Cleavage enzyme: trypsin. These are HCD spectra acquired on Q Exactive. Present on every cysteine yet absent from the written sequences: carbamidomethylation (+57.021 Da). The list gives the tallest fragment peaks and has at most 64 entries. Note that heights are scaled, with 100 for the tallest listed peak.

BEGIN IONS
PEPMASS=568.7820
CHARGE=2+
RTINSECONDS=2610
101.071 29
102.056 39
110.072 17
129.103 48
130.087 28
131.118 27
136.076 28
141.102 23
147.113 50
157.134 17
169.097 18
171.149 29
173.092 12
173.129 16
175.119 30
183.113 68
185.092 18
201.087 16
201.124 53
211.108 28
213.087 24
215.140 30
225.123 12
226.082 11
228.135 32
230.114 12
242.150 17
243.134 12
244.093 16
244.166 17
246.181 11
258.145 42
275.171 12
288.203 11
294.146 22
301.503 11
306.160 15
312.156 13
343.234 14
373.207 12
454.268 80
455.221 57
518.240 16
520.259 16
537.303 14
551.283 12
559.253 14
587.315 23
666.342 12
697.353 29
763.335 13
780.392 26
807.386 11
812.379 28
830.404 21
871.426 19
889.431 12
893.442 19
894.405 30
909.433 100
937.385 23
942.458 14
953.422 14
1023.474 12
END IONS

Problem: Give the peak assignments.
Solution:
147.113,y1+
697.353,y6+
812.379,y7+
909.433,y8+
455.221,y8++
1023.474,y9+
228.135,b2+
129.103,y1-H2O+
130.087,y1-NH3+
211.108,b2-NH3+
101.071,immonium Q
136.076,immonium Y

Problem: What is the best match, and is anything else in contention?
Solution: INPDSAQTYK
Assignment confidence: 99%
Alternatives: nothing close

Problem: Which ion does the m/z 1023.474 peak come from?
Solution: That peak, m/z 1023.474, is y9+: the last 9 residues (NPDSAQTYK), charge 1+.

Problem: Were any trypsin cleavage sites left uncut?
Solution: The peptide contains none.

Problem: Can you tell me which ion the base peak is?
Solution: Identity of m/z 909.433: y8+ - the last 8 residues (PDSAQTYK), charge 1+.

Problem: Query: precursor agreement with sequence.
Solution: A theoretical m/z of 568.7828 puts the error at -1.3 ppm.